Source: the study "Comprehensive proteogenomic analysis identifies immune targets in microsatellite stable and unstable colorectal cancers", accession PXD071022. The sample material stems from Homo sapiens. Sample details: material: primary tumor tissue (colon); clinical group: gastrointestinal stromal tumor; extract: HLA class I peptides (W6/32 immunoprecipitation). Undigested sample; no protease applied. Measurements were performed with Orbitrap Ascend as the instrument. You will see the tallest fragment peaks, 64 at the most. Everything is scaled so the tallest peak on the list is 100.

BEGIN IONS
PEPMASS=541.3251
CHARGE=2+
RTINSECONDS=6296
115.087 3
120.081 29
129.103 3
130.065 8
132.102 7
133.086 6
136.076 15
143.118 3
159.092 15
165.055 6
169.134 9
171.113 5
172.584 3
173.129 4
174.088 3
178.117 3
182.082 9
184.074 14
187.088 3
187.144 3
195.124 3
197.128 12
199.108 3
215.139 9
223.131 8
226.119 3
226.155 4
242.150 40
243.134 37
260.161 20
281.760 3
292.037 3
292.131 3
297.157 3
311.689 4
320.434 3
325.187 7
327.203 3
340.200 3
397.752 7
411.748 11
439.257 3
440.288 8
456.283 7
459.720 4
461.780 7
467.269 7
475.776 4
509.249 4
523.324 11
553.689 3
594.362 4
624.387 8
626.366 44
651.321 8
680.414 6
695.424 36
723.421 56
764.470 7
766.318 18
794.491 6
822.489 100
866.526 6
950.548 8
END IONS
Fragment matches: 132.102 [y1] | 260.161 [y2] | 456.283 [y4] | 199.108 [b2] | 327.203 [b3] | 440.288 [b4] | 626.366 [b5] | 723.421 [b6] | 822.489 [b7] | 411.748 [b7^2] | 950.548 [b8] | 475.776 [b8^2] | 242.150 [y2-18] | 243.134 [y2-17] | 439.257 [y4-17] | 467.269 [b8-17^2] | 171.113 [a2] | 695.424 [a6] | 794.491 [a7] | 169.134 [int. PV-28] | 197.128 [int. PV] | 226.155 [int. PK] | 325.187 [int. PVQ] | 159.092 [immonium W]
Best hit: TPKLWPVQL
Probability correct: 99%
PTMs: none; Monoisotopic mass: 1080.6332 Da; Intensity explained: 64%; Protein: Caprin-2 (CAPRIN2, Q6IMN6); Organism: Homo sapiens; Neutral mass: 1080.636 Da; Residues whose order the peaks leave open: T1-P2